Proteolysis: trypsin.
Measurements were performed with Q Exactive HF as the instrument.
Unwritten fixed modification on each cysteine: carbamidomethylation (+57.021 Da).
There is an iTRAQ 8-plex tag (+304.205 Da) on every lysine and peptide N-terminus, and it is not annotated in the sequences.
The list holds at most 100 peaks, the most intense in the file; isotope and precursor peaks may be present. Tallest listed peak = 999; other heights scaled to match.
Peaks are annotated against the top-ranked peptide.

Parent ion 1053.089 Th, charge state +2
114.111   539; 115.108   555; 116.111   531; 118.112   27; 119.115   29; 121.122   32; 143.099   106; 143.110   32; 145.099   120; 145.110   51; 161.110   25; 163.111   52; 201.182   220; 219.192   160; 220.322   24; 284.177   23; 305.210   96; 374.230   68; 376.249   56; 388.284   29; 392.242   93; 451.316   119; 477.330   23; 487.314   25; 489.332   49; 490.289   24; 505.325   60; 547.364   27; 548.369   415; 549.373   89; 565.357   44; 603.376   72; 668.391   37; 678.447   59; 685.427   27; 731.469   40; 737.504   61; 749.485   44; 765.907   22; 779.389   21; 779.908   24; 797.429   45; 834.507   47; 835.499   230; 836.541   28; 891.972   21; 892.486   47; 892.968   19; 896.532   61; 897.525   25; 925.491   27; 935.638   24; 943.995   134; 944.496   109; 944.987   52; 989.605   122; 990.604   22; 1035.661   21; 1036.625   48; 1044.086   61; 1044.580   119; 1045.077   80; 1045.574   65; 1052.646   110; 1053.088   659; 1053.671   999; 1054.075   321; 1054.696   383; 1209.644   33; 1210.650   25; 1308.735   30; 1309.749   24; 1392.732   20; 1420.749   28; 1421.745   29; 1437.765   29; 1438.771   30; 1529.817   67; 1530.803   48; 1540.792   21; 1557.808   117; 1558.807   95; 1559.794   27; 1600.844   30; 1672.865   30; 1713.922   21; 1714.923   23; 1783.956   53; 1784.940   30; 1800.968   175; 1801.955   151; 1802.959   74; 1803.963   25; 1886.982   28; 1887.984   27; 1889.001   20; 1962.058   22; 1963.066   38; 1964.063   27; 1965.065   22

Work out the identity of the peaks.
451.316: y1
548.369: y2
685.427: y3
896.532: y5
1308.735: y8
1437.765: y9
1600.844: y10
1713.922: y11
392.242: b1
505.325: b2
668.391: b3
797.429: b4
925.491: b5
1209.644: b7
1420.749: b9
1557.808: b10
487.314: b2-18
1540.792: b10-17
477.330: a2
1044.086: precursor-18^2+
1044.580: precursor-17^2+
1053.088: precursor^2+
305.210: cleaved tag
114.111: tag reporter
115.108: tag reporter
116.111: tag reporter
118.112: tag reporter
119.115: tag reporter
121.122: tag reporter
549.373: y2 M+1
1045.077: precursor-17^2+ M+1
1045.574: precursor-17^2+ M+2
1210.650: b7 M+1
1309.749: y8 M+1
1421.745: b9 M+1
1438.771: y9 M+1
1558.807: b10 M+1
1714.923: y11 M+1

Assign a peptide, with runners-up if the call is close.
SLYEQQRPNHPK 0.99